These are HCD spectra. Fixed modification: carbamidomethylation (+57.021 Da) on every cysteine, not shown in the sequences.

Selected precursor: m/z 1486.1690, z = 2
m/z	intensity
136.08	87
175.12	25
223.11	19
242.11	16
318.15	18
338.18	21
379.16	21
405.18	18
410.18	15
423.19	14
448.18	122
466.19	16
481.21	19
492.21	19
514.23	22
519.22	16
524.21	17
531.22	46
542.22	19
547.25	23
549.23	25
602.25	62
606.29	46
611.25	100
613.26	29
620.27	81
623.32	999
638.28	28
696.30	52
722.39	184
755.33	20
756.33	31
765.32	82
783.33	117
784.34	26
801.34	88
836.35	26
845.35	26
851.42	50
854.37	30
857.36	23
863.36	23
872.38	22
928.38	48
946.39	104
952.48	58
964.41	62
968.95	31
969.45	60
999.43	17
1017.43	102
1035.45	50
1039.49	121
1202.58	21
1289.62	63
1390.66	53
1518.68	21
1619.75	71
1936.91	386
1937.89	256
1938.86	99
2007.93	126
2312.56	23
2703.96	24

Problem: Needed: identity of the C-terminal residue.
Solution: That is arginine (R).

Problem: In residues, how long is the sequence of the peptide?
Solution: Peptide length = 27 residues.

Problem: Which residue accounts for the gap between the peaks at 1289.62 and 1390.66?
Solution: A gap of 101.04 fits threonine (T), residue mass 101.05.

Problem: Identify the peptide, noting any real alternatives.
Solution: TASYSGAYYAPGYTQTSYSTEVPSTYR
Estimated probability: 99%
Competing matches: none in contention

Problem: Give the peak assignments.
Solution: y5 623.32 | y17 1936.91 | y6 722.39 | y18 2007.93 | y9 1039.49 | b8-H2O 783.33 | b9-H2O 946.39 | b10-H2O 1017.43 | b8 801.34 | Y immonium 136.08 | b7-H2O 620.27 | y14 1619.75 | y11 1289.62 | b9 964.41 | y17++ 13C 969.45 | y8 952.48 | y12 1390.66 | b10 1035.45 | y7 851.42 | y5-NH3 606.29 | y17++ 968.95 | b7 638.28 | b6-H2O 549.23 | y1 175.12 | internal-PGYTQ 547.25 | y10 1202.58 | y13 1518.68 | internal-YSGA 379.16 | y2 338.18 | b5-H2O 492.21 | internal-PGY 318.15 | b4-H2O 405.18 | b3-H2O 242.11 | b4 423.19

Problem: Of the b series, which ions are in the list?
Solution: b4, b7, b8, b9 and b10.

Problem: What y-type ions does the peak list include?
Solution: y1, y2, y5, y6, y7, y8, y9, y10, y11, y12, y13, y14, y17 and y18.

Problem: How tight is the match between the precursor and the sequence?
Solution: The calculated value is m/z 1486.1671, and the resulting error is +1.3 ppm.

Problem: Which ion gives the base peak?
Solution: m/z 623.32 is labelled y5, which refers to the last 5 residues (PSTYR), charge 1+.